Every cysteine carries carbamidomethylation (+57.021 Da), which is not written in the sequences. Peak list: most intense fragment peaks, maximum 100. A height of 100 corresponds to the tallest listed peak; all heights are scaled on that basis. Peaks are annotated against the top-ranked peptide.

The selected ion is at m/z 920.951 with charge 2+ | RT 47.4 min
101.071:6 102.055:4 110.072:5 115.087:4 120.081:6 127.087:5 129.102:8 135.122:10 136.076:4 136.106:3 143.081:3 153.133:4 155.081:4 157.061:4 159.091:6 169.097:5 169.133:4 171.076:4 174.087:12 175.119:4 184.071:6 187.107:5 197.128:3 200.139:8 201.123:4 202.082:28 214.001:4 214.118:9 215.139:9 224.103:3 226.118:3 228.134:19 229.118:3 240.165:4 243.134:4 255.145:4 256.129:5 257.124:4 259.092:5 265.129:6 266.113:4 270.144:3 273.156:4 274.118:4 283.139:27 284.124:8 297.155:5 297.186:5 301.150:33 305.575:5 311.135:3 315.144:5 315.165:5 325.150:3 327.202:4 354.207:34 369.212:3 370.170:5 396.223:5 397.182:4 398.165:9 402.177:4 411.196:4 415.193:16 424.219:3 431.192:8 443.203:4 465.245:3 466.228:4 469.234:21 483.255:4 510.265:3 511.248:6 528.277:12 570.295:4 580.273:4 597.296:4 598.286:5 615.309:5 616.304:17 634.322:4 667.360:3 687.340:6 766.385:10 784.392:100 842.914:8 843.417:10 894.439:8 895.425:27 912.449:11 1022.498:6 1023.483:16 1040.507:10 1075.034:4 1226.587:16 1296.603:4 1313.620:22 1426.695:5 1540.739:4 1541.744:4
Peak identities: 153.133: y1+, 240.165: y2+, 297.186: y3+, 354.207: y4+, 469.234: y5+, 616.304: y6+, 687.340: y7+, 784.392: y8+, 912.449: y9+, 1040.507: y10+, 1226.587: y11+, 1313.620: y12+, 1426.695: y13+, 1540.739: y14+, 202.082: b2+, 301.150: b3+, 415.193: b4+, 528.277: b5+, 615.309: b6+, 135.122: y1-H2O+, 136.106: y1-NH3+, 766.385: y8-H2O+, 894.439: y9-H2O+, 895.425: y9-NH3+, 1022.498: y10-H2O+, 1023.483: y10-NH3+, 1296.603: y12-NH3+, 184.071: b2-H2O+, 283.139: b3-H2O+, 284.124: b3-NH3+, 397.182: b4-H2O+, 398.165: b4-NH3+, 510.265: b5-H2O+, 511.248: b5-NH3+, 597.296: b6-H2O+, 598.286: b6-NH3+, 174.087: a2+, 273.156: a3+, 169.097: internal-PA, 187.107: internal-SV, 200.139: internal-NL-CO, 201.123: internal-LS, 214.118: internal-VN, 226.118: internal-QP, 228.134: internal-NL, 257.124: internal-QQ, 274.118: internal-SW, 297.155: internal-QPA, 315.144: internal-WQ, 315.165: internal-NLS, 327.202: internal-VNL, 402.177: internal-SWQ, 431.192: internal-PAFD, 443.203: internal-WQQ, 101.071: imm. Q, 120.081: imm. F, 159.091: imm. W, 1541.744: y14+ M+1
Top hit: NSVNLSWQQPAFDGGSK[Label:13C(6)], probability 99%
Mods: a heavy SILAC label on K17 | Formula: C74[13C]6H119N23O27 | Bonds covered: 15 of 16 | Protein: Titin (Ttn, A2ASS6) | Taxon: Mus musculus | Measured neutral mass: 1839.887 Da | Stretches of unproven order: N1-S2

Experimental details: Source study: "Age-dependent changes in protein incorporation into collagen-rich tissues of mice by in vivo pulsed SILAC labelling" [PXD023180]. Sample: Mus musculus. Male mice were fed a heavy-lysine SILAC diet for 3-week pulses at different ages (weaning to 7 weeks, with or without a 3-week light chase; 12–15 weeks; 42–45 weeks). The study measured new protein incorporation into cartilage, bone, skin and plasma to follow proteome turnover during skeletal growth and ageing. Recorded for this sample: treatment: pulsed SILAC heavy lysine diet. The proteins were cleaved with trypsin. Ion dissociation was performed by HCD.